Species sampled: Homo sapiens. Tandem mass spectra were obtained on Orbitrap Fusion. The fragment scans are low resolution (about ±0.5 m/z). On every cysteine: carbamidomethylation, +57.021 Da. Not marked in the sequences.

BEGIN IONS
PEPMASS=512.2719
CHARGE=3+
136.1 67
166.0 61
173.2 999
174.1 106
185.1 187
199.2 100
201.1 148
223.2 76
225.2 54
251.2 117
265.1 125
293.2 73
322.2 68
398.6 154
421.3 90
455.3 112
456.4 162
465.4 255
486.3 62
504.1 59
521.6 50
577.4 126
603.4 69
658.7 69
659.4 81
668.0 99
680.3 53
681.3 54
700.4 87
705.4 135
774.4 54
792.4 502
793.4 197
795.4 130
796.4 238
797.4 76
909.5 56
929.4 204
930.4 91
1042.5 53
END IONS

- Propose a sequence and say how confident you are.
  TVEYLHSQGVVHR[Label:13C(6)15N(4)]
Est. probability: 0.99

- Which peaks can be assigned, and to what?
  {"185.1": "y1+", "322.2": "y2+", "421.3": "y3+", "577.4": "y5+", "705.4": "y6+", "792.4": "y7+", "265.1": "y7+++", "929.4": "y8+", "465.4": "y8++", "1042.5": "y9+", "603.4": "y10++", "668.0": "y11++", "201.1": "b2+", "774.4": "y7-H2O+", "456.4": "y8-H2O++", "173.2": "a2+", "136.1": "imm. Y", "793.4": "y7+ M+1", "930.4": "y8+ M+1"}

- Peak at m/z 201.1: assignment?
  m/z 201.1 represents b2+, namely the first 2 residues (TV), charge 1+.

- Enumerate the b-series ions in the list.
  b2.

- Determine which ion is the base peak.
  The annotation at m/z 173.2 is a2+, which stands for the first 2 residues (TV), charge 1+, minus CO.

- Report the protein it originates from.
  Ribosomal protein S6 kinase alpha-1 (RPS6KA1, Q15418), residues 522 to 534.